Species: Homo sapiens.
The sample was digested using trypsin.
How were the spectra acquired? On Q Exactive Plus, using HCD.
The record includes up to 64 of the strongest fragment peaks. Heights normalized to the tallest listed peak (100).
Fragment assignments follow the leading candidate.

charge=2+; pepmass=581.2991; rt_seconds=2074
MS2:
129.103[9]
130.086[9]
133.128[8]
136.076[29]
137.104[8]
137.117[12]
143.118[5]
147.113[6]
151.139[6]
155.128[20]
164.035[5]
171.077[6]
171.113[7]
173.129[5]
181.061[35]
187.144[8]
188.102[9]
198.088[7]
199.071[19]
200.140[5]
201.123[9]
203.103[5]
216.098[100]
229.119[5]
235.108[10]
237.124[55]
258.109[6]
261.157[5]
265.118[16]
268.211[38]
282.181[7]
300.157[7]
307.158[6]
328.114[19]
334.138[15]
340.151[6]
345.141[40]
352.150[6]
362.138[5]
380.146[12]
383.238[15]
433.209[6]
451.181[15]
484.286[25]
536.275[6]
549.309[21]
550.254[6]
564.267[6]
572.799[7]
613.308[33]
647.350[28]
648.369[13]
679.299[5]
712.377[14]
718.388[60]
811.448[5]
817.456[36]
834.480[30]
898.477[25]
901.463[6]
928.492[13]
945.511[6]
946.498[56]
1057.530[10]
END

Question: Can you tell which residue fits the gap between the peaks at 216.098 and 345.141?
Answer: Subtraction gives 129.043, which matches the residue mass of glutamate (E) (129.043).

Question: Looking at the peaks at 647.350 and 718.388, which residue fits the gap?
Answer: Observed difference: 71.038. Matching residue: alanine (A). Residue mass: 71.037.

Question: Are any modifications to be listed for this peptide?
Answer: The answer is yes: a heavy SILAC label on K10.

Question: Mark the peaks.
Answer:
m/z 155.128: y1 +K(+8.01)
m/z 268.211: y2 +I
m/z 383.238: y3 +D
m/z 484.286: y4 +T
m/z 647.350: y5 +Y
m/z 718.388: y6 +A
m/z 817.456: y7 +V
m/z 946.498: y8 +E
m/z 216.098: b2 +SQ
m/z 345.141: b3 +E
m/z 137.117: y1-18
m/z 928.492: y8-18
m/z 1057.530: y9-17
m/z 198.088: b2-18
m/z 199.071: b2-17
m/z 328.114: b3-17
m/z 188.102: a2
m/z 143.118: VA-28 internal
m/z 171.113: VA internal
m/z 201.123: EV-28 internal
m/z 229.119: EV internal
m/z 235.108: AY internal
m/z 237.124: YT-28 internal
m/z 258.109: QE internal
m/z 265.118: YT internal
m/z 300.157: EVA internal
m/z 362.138: YTD-18 internal
m/z 380.146: YTD internal
m/z 451.181: AYTD internal
m/z 136.076: imm(Y)

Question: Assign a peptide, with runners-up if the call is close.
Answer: SQEVAYTDIK(+8.01) (high)

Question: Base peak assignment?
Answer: m/z 216.098 is labelled b2, which refers to the first 2 residues (SQ), charge 1+.

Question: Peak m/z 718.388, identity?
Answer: m/z 718.388: y6, the last 6 residues (AYTDIK), charge 1+.

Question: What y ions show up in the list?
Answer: y1, y2, y3, y4, y5, y6, y7 and y8.

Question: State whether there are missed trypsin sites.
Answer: No site was missed.